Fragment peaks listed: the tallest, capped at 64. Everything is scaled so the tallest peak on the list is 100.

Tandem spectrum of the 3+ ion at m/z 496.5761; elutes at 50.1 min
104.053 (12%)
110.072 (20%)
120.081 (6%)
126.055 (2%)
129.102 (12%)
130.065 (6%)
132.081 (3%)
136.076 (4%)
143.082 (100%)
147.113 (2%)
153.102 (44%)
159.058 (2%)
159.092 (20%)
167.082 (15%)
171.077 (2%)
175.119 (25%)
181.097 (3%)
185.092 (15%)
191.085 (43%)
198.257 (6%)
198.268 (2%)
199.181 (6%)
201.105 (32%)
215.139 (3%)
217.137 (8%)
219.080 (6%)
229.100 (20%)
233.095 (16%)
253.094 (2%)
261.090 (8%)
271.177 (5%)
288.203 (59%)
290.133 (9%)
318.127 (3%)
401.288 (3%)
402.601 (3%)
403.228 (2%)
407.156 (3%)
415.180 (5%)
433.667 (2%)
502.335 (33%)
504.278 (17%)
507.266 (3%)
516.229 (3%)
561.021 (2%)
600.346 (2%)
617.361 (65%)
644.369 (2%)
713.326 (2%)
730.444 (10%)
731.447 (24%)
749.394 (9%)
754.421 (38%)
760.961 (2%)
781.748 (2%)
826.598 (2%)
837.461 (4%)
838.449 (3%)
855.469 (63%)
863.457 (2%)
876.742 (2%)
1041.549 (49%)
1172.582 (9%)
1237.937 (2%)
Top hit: SMPMWTHDTLIR (99%)
Molecular formula: C65H102N18O18S2
Precursor error: +0.3 ppm
Order not fixed by the main ion series: S1-M2
Fragment ions: immonium M 104.053; immonium H 110.072; immonium W 159.092; y1+ 175.119; a2+ 191.085; int MP-CO 201.105; int TL 215.139; b2+ 219.080; int MP 229.100; int HD 253.094; y2-NH3+ 271.177; y2+ 288.203; int MW-CO 290.133; int MW 318.127; y3+ 401.288; int PMW 415.180; y4+ 502.335; int PMWT 516.229; y5+ 617.361; y6+ 754.421; y7-H2O+ 837.461; y7-NH3+ 838.449; y7+ 855.469; y8+ 1041.549; y9+ 1172.582

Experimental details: The sample was sourced from Schistosoma mansoni. Experimental condition: material: esophageal fragment; time: adult, 45 days after mouse infection. Protease for the digest: trypsin.